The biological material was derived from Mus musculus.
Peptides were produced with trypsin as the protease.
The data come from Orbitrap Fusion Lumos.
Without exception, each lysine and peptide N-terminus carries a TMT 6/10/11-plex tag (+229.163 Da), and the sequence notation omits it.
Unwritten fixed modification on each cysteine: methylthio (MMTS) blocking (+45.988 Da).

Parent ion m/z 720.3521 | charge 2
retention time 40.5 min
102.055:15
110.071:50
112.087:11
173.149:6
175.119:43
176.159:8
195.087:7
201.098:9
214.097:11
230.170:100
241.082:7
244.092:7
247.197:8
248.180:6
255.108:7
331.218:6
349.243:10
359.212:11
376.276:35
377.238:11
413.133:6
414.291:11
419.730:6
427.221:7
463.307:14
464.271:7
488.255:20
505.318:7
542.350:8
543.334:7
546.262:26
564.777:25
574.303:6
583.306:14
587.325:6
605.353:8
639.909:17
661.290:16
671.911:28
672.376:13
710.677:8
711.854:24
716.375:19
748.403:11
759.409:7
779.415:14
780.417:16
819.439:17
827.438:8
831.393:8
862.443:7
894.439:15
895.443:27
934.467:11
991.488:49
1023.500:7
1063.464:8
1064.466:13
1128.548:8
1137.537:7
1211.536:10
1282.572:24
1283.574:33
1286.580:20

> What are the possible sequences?
FSLSDDQNER (99%)

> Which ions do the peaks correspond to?
175.119 [y1] | 546.262 [y4] | 661.290 [y5] | 1063.464 [y9] | 377.238 [b1] | 464.271 [b2] | 779.415 [b5] | 894.439 [b6] | 349.243 [a1] | 102.055 [E immonium] | 112.087 [R-17 immonium] | 230.170 [intact tag]

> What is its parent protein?
Microtubule-associated protein (Map4, A0A0G2JFH2), residues 950 to 959.